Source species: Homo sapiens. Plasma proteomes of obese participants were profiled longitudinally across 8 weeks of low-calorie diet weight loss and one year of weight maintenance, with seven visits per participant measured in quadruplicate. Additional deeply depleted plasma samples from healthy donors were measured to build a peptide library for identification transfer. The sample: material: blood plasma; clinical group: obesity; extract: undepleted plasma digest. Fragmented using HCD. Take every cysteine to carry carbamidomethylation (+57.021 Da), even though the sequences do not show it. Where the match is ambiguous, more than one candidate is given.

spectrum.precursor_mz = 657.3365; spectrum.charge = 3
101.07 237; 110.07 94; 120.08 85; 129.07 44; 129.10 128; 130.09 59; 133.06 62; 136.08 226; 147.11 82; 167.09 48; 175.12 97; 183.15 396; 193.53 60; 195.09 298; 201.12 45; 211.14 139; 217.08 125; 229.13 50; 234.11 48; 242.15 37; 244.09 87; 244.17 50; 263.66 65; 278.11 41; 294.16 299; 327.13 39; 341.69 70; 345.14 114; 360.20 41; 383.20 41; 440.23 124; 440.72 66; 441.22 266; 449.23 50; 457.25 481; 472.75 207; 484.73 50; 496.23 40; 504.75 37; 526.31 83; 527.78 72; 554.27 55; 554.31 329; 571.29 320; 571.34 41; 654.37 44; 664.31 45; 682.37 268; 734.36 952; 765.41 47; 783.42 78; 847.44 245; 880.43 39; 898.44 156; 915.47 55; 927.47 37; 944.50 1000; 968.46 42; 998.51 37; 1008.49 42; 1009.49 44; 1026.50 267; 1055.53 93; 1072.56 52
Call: [Carbamyl]-HLFLQTDQPIYNPGQR
Conf.: 99%
Modifications: carbamylation on the N-terminus
Theoretical neutral mass: 1968.9806 Da
Mass error: +3.6 ppm
Share of listed intensity explained: 84%
Bond coverage: 13 of 15
Precursor neutral mass: 1968.988 Da
Order not fixed by the main ion series: H1-L2, G14-Q15
Fragment matches: imm(Q) 101.07; imm(H) 110.07; imm(F) 120.08; imm(Y) 136.08; y1 175.12; int. PI-CO 183.15; int. PI 211.14; int. TD 217.08; y4++ 229.13; int. LQ 242.15; int. DQ 244.09; int. YN 278.11; b2 294.16; int. QTD-H2O 327.13; b5++ 341.69; int. QTD 345.14; y3 360.20; b6-H2O++ 383.20; y4-NH3 440.23; b7-H2O++ 440.72; b3 441.22; y4 457.25; y8++ 472.75; b8-H2O++ 504.75; a4 526.31; y5-NH3 554.27; b4 554.31; y5 571.29; a5 654.37; b5 682.37; y6 734.36; b6-H2O 765.41; b6 783.42; y7 847.44; b7-H2O 880.43; b7 898.44; y8-NH3 927.47; y8 944.50; a8 998.51; b8-H2O 1008.49; b8 1026.50; y9-NH3 1055.53; y9 1072.56